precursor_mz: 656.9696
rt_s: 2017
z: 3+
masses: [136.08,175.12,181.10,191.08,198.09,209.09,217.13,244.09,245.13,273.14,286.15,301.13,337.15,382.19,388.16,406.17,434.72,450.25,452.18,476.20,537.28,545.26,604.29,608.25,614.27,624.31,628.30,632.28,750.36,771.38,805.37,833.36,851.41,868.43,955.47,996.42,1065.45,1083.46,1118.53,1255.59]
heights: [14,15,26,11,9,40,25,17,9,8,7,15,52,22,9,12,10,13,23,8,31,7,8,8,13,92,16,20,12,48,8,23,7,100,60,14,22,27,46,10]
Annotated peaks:
175.12 y1 +R
450.25 y3 +FQ
537.28 y4 +S
624.31 y5 +S
771.38 y6 +F
868.43 y7 +P
434.72 y7(2+)
955.47 y8 +S
1118.53 y9 +Y
1255.59 y10 +H
628.30 y10(2+)
750.36 y12(2+) +PF
286.15 y2-NH3
851.41 y7-NH3
209.09 b2-H2O
337.15 b3-H2O
452.18 b4-H2O
833.36 b7-H2O
996.42 b8-H2O
1083.46 b9-H2O
217.13 int PF-CO
244.09 int QD
245.13 int PF
273.14 int HY-CO
301.13 int HY
382.19 int PFH
388.16 int HYS
545.26 int PFHY
632.28 int PFHYS
136.08 immonium Y
Proposed peptide: EPQDPFHYSPFSSFQR
Conf.: 99%
Not ruled out: nothing close
Modified residues: none
Elemental formula: C91H121N23O27
Monoisotopic mass: 1967.8802 Da
Explained intensity: 86%
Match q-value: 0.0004
Measured neutral mass: 1967.887 Da

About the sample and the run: Sample species: Ursus arctos arctos. Recorded for this sample: material: blood plasma (EDTA); extract: 50K MWCO filter permeate. Digested with trypsin. Run on Q Exactive HF, fragmented with HCD.